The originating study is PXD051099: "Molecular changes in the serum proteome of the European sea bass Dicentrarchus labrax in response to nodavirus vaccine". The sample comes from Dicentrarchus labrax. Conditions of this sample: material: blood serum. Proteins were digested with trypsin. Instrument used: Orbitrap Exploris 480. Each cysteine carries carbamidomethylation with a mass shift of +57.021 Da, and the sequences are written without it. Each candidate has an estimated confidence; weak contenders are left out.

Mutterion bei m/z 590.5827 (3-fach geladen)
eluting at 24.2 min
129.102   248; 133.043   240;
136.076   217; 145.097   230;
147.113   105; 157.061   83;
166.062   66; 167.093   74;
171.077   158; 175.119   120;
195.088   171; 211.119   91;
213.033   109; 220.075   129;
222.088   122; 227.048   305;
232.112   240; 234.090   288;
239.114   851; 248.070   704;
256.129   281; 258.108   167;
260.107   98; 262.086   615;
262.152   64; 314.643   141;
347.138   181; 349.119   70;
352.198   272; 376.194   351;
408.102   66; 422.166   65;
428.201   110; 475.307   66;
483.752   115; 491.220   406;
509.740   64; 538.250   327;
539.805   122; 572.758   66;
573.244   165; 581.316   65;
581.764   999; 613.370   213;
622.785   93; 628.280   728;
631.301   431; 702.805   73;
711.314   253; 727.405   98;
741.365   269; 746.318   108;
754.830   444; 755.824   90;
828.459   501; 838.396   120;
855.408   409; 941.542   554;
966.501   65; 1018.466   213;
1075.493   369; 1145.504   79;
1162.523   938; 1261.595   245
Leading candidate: TCSCVSGYNLHDNSR
Conf.: 0.99
Mods: only the fixed ones | Molecular formula: C69H108N24O27S2 | Theoretical neutral mass: 1768.7257 Da | Share of listed intensity explained: 64% | Cleavages seen: 13 of 14 | Source protein: Vitamin K-dependent protein C (proca, A0A8P4KGN8) | Taxon: Dicentrarchus labrax | Measured neutral mass: 1768.726 Da | Order taken from the database: T1-C2
Marked peaks: 581.764 y10++, 1162.523 y10+, 628.280 y5+, 248.070 int CS, 262.086 b2+, 754.830 y13++, 631.301 y11++, 855.408 y7+, 491.220 y4+, 1075.493 y9+, 376.194 y3+, 538.250 y9++, 234.090 a2+, 741.365 y6+, 711.314 y12++, 1261.595 y11+, 133.043 imm. C(cam), 232.112 int CV-CO, 136.076 imm. Y, 1018.466 y8+, 347.138 int SCV, 314.643 y5++, 220.075 int CS-CO, 175.119 y1+, 746.318 y13-NH3++, 260.107 int CV, 622.785 y11-NH3++, 1145.504 y10-NH3+, 702.805 y12-NH3++, 349.119 b3+, 572.758 y10-H2O++, 408.102 int CSC, 422.166 int SGYN, 262.152 y2+, 509.740 y8++
Likely also present: THITNPAQGLK/2 at m/z 590.33, with 147.113 y1+, 239.114 b2+, 352.198 b3+, 613.370 y6+, 727.405 y7+, 828.459 y8+, 941.542 y9+